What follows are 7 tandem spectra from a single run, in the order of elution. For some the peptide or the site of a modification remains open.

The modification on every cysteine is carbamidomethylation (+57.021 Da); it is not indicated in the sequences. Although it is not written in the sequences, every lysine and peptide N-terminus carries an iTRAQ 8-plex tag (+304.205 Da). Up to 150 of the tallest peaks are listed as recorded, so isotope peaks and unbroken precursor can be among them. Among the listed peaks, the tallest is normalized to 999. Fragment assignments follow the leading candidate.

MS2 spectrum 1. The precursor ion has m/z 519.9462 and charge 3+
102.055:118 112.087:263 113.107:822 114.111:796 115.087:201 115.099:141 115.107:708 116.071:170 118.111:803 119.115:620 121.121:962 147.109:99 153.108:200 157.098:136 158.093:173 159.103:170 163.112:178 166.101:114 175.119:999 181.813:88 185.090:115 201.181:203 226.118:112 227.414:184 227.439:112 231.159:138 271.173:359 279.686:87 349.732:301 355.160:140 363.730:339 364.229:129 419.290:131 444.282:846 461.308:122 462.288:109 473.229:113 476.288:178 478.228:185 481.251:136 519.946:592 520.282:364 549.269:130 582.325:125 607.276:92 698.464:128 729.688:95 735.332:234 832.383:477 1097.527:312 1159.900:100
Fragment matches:
175.119 y1
121.121 tag reporter
113.107 tag reporter
118.111 tag reporter
114.111 tag reporter
115.107 tag reporter
119.115 tag reporter
519.946 precursor^3+
832.383 y7
520.282 precursor^3+ isotope
271.173 b2-17^2+
363.730 b4^2+
1097.527 y10
112.087 imm R-17
735.332 y6
478.228 y4
476.288 b6^2+
158.093 y1-17
355.160 int PQE
231.159 b1^2+
549.269 y10^2+
364.229 b4^2+ isotope
582.325 b8-18^2+
461.308 b1
102.055 imm E
226.118 int PQ
607.276 y5
279.686 b2^2+
Proposed peptide: RPPAPQETSDR (almost certain)
Chemical formula: C58[13C]7H108N21[15N]O22; Theoretical neutral mass: 1556.8214 Da; Explained intensity: 72%; Taxon: Capra hircus; Precursor neutral mass: 1556.817 Da

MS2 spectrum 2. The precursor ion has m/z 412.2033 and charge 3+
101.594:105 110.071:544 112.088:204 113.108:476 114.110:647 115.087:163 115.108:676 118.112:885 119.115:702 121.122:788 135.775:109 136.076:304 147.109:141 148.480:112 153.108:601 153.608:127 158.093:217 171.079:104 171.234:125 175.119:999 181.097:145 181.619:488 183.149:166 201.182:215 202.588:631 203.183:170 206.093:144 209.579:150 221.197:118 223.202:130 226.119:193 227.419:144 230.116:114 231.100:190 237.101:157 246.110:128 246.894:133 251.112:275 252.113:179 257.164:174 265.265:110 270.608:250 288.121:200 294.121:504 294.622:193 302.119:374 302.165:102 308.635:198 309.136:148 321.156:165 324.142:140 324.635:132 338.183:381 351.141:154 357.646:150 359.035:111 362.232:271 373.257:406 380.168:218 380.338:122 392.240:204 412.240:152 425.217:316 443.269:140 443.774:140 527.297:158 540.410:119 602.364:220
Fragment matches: -
Proposed peptide: no confident match
Precursor neutral mass: 1233.588 Da

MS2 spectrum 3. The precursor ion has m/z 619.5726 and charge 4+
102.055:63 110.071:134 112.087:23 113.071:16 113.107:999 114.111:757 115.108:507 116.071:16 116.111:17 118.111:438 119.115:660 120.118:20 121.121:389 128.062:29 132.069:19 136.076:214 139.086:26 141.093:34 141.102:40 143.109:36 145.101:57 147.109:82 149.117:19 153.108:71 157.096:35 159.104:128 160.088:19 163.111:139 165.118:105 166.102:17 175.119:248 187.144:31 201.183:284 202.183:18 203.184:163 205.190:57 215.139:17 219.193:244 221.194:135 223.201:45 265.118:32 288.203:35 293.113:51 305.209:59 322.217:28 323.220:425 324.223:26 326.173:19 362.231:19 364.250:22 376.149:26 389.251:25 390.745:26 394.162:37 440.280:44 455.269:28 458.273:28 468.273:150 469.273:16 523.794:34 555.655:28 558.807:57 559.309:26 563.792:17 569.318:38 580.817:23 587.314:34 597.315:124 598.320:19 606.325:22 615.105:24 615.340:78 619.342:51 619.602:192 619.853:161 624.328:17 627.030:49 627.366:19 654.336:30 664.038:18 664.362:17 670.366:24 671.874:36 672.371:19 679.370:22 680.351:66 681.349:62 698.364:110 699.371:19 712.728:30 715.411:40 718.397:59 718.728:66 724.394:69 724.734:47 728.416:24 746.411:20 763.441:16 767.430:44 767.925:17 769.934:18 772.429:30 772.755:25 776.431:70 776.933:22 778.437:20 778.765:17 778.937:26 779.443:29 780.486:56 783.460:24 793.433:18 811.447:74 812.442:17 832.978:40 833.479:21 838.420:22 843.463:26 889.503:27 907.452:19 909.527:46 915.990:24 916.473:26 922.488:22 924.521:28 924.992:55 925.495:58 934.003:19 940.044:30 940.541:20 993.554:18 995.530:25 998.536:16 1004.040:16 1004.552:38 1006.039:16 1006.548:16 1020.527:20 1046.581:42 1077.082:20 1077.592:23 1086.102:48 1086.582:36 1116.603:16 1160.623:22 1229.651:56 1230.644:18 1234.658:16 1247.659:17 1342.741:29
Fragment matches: -
Proposed peptide: no confident match
Precursor neutral mass: 2474.261 Da

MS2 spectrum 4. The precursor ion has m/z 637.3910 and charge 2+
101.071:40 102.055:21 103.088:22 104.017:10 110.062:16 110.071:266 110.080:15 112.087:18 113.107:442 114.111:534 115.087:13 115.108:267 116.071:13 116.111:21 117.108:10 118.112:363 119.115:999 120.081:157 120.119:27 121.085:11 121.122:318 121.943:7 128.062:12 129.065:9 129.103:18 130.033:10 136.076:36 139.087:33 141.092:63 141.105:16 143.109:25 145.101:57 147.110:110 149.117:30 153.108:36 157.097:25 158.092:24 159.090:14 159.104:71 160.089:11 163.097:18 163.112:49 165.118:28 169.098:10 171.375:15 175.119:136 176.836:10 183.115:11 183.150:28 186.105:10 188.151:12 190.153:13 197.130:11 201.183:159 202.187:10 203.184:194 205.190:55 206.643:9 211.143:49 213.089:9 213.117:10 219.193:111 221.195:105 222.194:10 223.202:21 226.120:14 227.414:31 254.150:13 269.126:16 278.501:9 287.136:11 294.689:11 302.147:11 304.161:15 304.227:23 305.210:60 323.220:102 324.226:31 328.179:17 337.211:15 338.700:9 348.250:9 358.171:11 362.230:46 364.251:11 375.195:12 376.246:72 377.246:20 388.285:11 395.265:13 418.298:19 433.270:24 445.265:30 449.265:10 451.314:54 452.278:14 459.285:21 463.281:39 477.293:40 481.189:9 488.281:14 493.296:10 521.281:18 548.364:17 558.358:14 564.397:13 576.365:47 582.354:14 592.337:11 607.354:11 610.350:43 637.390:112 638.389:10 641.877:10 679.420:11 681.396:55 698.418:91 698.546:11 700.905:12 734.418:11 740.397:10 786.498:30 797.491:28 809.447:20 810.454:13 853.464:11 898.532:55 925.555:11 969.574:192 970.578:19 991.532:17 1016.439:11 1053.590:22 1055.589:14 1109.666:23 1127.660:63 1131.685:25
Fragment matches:
119.115 tag reporter
114.111 tag reporter
113.107 tag reporter
118.112 tag reporter
121.122 tag reporter
115.108 tag reporter
175.119 y1
637.390 precursor^2+
698.418 y6
376.246 b1
305.210 intact tag
898.532 y8
681.396 y6-17
576.365 b3
477.293 b2
786.498 b5
797.491 y7
120.119 tag reporter
158.092 y1-17
102.055 imm E
116.111 tag reporter
459.285 b2-18
377.246 b1 isotope
112.087 imm R-17
548.364 a3
304.161 y2
488.281 y4
558.358 b3-18
375.195 y3
358.171 y3-17
287.136 y2-17
117.108 tag reporter
348.250 a1
Proposed peptide: ATVPLLAER (highly likely)
Chemical formula: C50[13C]7H100N15[15N]O16; Theoretical neutral mass: 1272.7708 Da; Explained intensity: 54%; Precursor neutral mass: 1272.767 Da

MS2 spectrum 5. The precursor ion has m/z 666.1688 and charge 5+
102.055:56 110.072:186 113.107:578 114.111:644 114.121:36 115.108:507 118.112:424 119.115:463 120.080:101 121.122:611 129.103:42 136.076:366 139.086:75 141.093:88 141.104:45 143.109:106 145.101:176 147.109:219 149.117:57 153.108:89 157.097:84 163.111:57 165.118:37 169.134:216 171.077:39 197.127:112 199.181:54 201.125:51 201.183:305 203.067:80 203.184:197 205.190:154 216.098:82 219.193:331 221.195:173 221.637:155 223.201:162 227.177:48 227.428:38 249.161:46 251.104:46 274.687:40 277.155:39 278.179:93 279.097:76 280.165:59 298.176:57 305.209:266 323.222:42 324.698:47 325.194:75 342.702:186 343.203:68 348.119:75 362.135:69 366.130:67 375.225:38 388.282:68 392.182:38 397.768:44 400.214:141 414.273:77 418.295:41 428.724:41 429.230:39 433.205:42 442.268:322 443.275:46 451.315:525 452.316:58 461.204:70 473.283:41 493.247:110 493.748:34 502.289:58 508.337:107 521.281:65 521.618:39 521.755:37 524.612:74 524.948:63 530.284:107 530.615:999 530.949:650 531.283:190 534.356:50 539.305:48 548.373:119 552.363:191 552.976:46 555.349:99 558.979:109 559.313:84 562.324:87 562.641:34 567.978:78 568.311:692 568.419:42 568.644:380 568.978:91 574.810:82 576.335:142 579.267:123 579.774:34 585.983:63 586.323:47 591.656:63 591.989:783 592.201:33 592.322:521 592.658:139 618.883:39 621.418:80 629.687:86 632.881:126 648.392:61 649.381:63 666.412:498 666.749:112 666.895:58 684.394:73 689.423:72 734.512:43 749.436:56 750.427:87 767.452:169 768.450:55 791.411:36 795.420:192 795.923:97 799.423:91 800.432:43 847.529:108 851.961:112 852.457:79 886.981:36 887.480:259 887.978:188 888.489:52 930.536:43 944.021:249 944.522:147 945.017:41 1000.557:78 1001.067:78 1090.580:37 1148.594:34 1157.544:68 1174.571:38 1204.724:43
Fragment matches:
114.111 tag reporter
121.122 tag reporter
113.107 tag reporter
451.315 y1
115.108 tag reporter
119.115 tag reporter
118.112 tag reporter
136.076 imm Y
442.268 b1
305.209 intact tag
552.363 y2
110.072 imm H
342.702 b3^2+
767.452 y4
221.637 b1^2+
530.284 b9^3+
555.349 b2
278.179 b2^2+
750.427 y4-17
574.810 y8-17^2+
567.978 b10^3+
414.273 a1
325.194 y3-17^2+
684.394 b3
343.203 b3^2+ isotope
649.381 y3-17
591.656 b11^3+
648.392 y3-18
452.316 y1 isotope
749.436 y4-18
102.055 imm E
768.450 y4 isotope
534.356 y2-18
324.698 y3-18^2+
443.275 b1 isotope
473.283 y6-18^2+
375.225 y4-18^2+
886.981 b11^2+
114.121 tag reporter
1148.594 y8-17
Proposed peptide: HIENGEGDKIAIIYDSPVTNTK (more likely than not)
Precursor neutral mass: 3325.808 Da

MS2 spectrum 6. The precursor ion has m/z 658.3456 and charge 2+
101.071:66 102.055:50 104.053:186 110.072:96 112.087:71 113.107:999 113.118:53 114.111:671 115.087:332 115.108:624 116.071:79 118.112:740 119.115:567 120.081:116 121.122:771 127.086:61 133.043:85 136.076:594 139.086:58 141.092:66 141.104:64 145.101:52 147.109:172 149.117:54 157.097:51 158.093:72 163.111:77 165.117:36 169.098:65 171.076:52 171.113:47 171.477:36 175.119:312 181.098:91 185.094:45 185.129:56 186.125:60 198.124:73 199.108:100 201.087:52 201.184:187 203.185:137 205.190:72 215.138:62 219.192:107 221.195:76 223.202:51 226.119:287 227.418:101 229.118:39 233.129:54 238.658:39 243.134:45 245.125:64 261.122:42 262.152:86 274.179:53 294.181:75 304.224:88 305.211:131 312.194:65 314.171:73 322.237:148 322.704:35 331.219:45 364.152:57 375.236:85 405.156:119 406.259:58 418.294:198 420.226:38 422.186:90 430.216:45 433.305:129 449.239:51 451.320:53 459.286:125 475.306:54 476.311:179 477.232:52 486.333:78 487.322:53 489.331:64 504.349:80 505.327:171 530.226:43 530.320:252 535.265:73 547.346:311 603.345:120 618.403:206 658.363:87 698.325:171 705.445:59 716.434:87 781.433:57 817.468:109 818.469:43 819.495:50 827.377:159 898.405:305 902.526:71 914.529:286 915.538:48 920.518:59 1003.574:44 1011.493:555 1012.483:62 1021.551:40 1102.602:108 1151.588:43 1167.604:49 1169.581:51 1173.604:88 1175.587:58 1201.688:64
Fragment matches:
113.107 tag reporter
121.122 tag reporter
118.112 tag reporter
114.111 tag reporter
115.108 tag reporter
136.076 imm Y
119.115 tag reporter
175.119 y1
898.405 y7
418.294 b1
698.325 y5
827.377 y6
305.211 intact tag
405.156 y3-17
422.186 y3
262.152 y2
133.043 imm C(cam)
535.265 y4
158.093 y1-17
112.087 imm R-17
245.125 y2-17
489.331 b2
364.152 int AEY
781.433 b4
113.118 tag reporter
477.232 int AEYI
102.055 imm E
Proposed peptide: LAEYICSR (highly likely)
Chemical formula: C50[13C]7H94N15[15N]O17S; Theoretical neutral mass: 1314.6909 Da; Explained intensity: 47%; Taxon: Capra hircus; Precursor neutral mass: 1314.677 Da

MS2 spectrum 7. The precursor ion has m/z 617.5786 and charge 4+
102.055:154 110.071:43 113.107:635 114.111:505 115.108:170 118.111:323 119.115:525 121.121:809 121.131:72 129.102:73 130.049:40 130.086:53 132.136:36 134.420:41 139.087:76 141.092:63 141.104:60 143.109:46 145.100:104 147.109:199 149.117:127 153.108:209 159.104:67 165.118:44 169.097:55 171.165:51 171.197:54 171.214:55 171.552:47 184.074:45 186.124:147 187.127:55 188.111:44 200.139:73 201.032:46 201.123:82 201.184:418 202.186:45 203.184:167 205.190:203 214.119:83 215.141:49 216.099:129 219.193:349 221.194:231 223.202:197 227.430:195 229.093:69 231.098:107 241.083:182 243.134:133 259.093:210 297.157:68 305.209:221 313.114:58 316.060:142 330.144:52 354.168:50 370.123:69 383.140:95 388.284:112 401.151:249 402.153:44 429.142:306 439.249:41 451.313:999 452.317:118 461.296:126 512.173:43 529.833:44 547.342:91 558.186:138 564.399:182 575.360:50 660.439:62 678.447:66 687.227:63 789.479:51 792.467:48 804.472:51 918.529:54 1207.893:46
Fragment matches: -
Proposed peptide: no reliable match
Precursor neutral mass: 2466.285 Da

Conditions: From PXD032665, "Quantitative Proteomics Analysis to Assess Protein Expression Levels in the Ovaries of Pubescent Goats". Sample origin: Capra hircus. Conditions of this sample: strain: Anhui white goat; material: ovary; itraq mix: prepubertal and pubertal ovaries. Protease for the digest: trypsin. Mass spectrometer: Q Exactive HF.